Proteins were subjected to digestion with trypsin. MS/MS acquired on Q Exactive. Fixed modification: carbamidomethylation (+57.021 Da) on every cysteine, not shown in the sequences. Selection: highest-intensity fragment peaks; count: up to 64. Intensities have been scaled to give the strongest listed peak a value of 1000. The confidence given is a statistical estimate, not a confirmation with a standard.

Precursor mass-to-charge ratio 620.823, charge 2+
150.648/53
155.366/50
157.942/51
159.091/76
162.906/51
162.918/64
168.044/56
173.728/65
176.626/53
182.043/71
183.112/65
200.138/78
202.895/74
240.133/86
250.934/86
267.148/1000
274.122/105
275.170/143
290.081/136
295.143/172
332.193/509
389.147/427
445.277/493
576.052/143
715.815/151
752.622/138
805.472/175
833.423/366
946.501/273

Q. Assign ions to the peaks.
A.
ion	m/z
y2-H2O	200.138
a2	267.148
internal LC	274.122
y3	275.170
internal CE	290.081
b2	295.143
y4	332.193
internal CEV	389.147
y5	445.277
y8	833.423
y9	946.501

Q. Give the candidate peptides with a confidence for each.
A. FFLCEVIGGAK
Estimated confidence: almost certain